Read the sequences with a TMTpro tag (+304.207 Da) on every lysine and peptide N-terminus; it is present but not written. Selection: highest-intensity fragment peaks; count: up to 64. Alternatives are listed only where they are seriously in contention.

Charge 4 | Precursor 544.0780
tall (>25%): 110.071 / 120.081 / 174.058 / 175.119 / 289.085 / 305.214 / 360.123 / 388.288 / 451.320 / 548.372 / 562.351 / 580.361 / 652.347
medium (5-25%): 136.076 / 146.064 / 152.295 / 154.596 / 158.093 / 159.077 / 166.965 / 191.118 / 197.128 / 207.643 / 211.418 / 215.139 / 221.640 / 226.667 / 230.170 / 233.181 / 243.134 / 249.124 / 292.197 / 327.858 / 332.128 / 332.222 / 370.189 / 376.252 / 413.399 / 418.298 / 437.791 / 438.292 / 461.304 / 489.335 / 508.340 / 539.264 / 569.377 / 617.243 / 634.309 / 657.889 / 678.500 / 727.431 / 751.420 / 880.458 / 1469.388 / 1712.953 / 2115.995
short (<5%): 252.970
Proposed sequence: MCLVEIEKAPK
Confidence in the match: almost certain
Formula: C79[13C]21H172N16[15N]6O25S2; Calculated monoisotopic mass: 2172.2832 Da; Explained intensity: 23%; Cleavages seen: 6 of 10; Protein match: NADH-ubiquinone oxidoreductase 75 kDa subunit, mitochondrial (NDUFS1, P28331); Location: 77-87; Organism: Homo sapiens
Peak identities: tag ion = 305.214 | y1 = 451.320 | b2 = 539.264 | y2 = 548.372 | b3 = 652.347 | b4 = 751.420 | b5 = 880.458

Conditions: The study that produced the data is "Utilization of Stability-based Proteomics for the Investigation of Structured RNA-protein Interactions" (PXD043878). Source organism: Homo sapiens. Experimental condition: strain: LNCaP; material: nuclear lysate. Proteolytic enzyme: trypsin. Mass spectrometer Orbitrap Exploris 480, fragmentation HCD.